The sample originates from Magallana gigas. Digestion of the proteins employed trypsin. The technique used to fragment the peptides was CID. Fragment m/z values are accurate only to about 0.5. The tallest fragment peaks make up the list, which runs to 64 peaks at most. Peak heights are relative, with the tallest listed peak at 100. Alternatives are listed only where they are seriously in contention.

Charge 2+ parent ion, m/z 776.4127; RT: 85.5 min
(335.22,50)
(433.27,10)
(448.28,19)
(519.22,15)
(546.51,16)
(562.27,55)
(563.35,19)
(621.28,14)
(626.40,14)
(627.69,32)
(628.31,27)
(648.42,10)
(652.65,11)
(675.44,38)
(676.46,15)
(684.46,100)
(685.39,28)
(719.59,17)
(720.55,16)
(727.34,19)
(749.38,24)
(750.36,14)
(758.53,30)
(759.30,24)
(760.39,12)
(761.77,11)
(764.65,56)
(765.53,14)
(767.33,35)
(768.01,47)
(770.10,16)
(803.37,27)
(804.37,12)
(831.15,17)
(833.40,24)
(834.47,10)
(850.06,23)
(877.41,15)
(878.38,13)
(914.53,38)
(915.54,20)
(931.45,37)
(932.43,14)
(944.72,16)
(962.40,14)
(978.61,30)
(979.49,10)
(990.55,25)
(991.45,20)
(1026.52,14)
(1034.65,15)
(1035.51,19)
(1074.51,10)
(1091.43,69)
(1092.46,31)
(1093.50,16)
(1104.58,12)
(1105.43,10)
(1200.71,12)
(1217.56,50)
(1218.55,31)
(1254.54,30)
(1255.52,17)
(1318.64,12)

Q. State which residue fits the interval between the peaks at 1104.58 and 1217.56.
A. Measured gap 112.98 versus residue mass 113.08: a match to leucine or isoleucine (L/I).

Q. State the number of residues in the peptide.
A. It contains 13 residues.

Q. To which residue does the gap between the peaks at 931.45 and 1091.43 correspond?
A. The residue matching the gap of 159.98 is cysteine (C) with carbamidomethylation, residue mass 160.03.

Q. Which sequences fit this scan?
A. IALYC[Carbamidomethyl]QQLNITSK - secure

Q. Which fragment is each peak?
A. y(3) (335.22), a(4) (433.27), y(4) (448.28), y(9) 2+ (546.51), y(5) (562.27), y(5) M+1 (563.35), b(5) (621.28), y(10) 2+ (627.69), y(6) (675.44), y(6) M+1 (676.46), y(11) 2+ (684.46), b(6) (749.38), b(6) M+1 (750.36), parent-H2O 2+ (767.33), y(7) (803.37), y(7) M+1 (804.37), b(7) (877.41), y(8) (931.45), y(8) M+1 (932.43), b(8) (990.55), b(8) M+1 (991.45), y(9)-NH3 (1074.51), y(9) (1091.43), y(9) M+1 (1092.46), b(9) (1104.58), b(9) M+1 (1105.43), b(10) (1217.56), b(10) M+1 (1218.55), y(10) (1254.54), y(10) M+1 (1255.52), b(11) (1318.64)

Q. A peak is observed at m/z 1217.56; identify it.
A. Peak at m/z 1217.56, assigned b(10): the first 10 residues (IALYCQQLNI), charge 1+.

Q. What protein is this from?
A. Catenin alpha-2 (CGI_10024442, K1QV87), residues 779 to 791; the same sequence is also encoded elsewhere (other genes: 6).

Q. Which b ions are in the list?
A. b5, b6, b7, b8, b9, b10 and b11.